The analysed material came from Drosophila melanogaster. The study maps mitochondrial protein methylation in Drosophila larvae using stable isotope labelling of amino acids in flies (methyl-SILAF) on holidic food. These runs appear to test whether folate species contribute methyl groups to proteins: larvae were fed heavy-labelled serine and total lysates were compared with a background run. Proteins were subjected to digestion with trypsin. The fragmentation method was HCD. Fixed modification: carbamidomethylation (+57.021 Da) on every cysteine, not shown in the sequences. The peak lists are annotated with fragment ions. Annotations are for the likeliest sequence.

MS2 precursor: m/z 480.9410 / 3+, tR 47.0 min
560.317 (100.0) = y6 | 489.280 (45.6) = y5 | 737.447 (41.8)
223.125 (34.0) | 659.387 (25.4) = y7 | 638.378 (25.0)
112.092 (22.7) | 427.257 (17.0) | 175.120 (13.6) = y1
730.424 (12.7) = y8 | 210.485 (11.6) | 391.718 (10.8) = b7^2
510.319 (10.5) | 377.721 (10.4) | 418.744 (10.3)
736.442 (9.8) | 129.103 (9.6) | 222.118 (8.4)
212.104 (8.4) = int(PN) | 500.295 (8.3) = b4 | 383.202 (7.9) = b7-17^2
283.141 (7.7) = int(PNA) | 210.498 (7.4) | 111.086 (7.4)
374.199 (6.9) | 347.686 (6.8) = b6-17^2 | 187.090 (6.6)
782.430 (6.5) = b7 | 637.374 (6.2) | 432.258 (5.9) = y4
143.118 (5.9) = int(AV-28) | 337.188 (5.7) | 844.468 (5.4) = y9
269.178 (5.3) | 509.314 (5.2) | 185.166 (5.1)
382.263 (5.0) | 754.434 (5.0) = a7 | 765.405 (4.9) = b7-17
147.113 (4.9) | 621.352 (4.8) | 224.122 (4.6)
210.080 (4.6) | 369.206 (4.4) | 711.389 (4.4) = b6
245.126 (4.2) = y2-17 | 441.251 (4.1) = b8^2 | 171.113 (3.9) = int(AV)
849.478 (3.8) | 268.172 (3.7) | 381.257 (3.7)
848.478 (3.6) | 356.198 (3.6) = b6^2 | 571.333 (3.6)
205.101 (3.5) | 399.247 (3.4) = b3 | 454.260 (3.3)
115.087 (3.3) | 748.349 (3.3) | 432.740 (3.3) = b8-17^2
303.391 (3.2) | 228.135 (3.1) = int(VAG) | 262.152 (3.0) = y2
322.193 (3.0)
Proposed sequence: RNKTPNAVAGAVSR (confident, 99%)
Modified residues: none; Calculated mass: 1439.7957 Da; Precursor mass error: +3.8 ppm; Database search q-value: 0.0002; Order taken from the database: R1-K3, A11-V12